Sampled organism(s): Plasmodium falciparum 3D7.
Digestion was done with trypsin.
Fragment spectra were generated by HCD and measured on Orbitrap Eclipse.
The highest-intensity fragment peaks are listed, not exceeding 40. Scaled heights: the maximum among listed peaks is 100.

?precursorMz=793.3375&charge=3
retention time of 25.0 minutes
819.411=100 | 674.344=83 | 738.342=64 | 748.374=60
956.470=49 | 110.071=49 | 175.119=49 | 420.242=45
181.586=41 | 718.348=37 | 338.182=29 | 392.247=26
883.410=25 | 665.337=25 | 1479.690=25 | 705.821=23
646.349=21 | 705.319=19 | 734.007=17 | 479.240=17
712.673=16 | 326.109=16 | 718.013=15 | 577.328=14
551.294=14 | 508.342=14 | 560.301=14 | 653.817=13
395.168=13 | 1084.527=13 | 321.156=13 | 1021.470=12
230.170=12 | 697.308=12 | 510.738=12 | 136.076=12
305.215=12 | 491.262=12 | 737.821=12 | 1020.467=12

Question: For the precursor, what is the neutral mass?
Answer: Neutral mass: 2376.991 Da; formula: (m/z − 1.00728) × 3.

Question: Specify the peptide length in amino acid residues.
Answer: A total of 17 residues.

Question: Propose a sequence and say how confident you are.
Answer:
  (tmtpro)-DM(ox)GNPS(ph)NNQHAM(ox)NNVYR [secure]

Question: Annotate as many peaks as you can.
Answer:
y1: 175.119
y2: 338.182
y4: 551.294
y5: 665.337
y7: 883.410
y8: 1020.467
y8^2: 510.738
b1: 420.242
b4: 738.342
y2-NH3: 321.156
y6-CH4SO: 748.374
y7-CH4SO: 819.411
y8-CH4SO: 956.470
y9-CH4SO: 1084.527
b3-CH4SO: 560.301
b4-CH4SO: 674.344
a1: 392.247
imm(H): 110.071
imm(Y): 136.076
intact tag: 305.215
y8 iso1: 1021.470

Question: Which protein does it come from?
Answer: NTF2 domain-containing protein (PF3D7_1423700, Q8ILL5), residues 294 to 310.

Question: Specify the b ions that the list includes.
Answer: b1 and b4.